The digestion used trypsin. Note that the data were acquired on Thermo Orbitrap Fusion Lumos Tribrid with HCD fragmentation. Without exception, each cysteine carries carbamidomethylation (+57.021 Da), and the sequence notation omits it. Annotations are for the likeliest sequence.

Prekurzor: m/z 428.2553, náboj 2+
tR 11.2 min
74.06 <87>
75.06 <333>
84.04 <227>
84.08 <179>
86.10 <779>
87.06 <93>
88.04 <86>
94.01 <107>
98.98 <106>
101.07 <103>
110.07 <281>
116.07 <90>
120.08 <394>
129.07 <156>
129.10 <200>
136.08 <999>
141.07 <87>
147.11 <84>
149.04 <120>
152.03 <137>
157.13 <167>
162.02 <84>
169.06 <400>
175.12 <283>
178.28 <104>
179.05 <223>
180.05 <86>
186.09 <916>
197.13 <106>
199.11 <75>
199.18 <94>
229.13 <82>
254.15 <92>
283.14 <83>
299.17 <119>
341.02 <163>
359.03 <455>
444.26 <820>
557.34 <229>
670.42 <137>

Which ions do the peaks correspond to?
  175.12 y1
  444.26 y4
  557.34 y5
  670.42 y6
  186.09 b2
  299.17 b3
  229.13 y2-NH3
  169.06 b2-NH3
  199.11 internal-PT
  74.06 Imm-T
  84.04 Imm-Q-NH3
  86.10 Imm-L/I
  101.07 Imm-Q

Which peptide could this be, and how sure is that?
GQIIPTAR
P(correct): 0.98

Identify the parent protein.
116 kDa U5 small nuclear ribonucleoprotein component (EFTUD2, Q15029), residues 806 to 813; the same sequence is also encoded elsewhere (other genes: 1).

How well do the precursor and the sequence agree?
Expected m/z 428.2560; deviation -1.6 ppm.